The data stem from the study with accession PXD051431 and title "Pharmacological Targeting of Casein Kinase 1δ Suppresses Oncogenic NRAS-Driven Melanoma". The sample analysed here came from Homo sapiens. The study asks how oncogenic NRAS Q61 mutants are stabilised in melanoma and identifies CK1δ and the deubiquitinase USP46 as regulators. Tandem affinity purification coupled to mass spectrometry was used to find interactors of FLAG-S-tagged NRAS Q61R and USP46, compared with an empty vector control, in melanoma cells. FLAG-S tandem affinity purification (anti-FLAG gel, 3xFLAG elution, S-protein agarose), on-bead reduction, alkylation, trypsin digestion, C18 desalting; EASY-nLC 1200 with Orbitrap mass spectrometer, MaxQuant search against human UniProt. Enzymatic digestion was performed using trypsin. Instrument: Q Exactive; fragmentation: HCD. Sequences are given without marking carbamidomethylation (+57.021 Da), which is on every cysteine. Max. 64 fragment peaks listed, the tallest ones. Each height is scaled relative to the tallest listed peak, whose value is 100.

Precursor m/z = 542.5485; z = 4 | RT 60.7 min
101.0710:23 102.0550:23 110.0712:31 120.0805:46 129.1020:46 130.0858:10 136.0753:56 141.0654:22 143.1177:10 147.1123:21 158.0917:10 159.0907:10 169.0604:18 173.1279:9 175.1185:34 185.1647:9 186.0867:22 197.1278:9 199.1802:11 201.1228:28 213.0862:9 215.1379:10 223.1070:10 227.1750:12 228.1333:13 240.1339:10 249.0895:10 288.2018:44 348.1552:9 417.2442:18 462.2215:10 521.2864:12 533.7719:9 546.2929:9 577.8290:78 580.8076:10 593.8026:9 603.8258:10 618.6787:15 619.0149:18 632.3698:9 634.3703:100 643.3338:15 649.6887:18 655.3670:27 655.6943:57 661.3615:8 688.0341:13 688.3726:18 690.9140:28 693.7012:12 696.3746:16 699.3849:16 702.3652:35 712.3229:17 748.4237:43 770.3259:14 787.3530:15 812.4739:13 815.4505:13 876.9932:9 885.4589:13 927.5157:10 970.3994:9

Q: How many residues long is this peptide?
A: The peptide has 18 residues.

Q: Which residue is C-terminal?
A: The residue is arginine (R).

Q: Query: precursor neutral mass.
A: 2166.165 Da = 4 × (m/z − 1.00728).

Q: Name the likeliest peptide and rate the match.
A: ANQTEKDILLRPELEELR
Estimated confidence: very high

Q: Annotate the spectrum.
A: 175.1185: y1, 288.2018: y2, 417.2442: y3, 546.2929: y4, 885.4589: y7, 521.2864: y8 2+, 577.8290: y9 2+, 634.3703: y10 2+, 690.9140: y11 2+, 748.4237: y12 2+, 812.4739: y13 2+, 876.9932: y14 2+, 927.5157: y15 2+, 618.6787: y15 3+, 661.3615: y16 3+, 699.3849: y17 3+, 186.0867: b2, 787.3530: b7, 169.0604: b2-NH3, 770.3259: b7-NH3, 158.0917: a2, 199.1802: int(IL-CO), 227.1750: int(IL), 101.0710: immonium Q, 102.0550: immonium E, 619.0149: y15 3+ M+1

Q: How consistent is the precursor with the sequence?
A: The expected m/z is 542.5484, making the error +0.2 ppm.

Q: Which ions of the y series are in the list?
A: y1, y2, y3, y4, y7, y8, y9, y10, y11, y12, y13, y14, y15, y16 and y17.

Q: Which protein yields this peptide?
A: NADH-cytochrome b5 reductase 3 (CYB5R3, P00387), residues 209 to 226.

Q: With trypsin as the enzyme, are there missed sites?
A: 1 left uncut: after K6.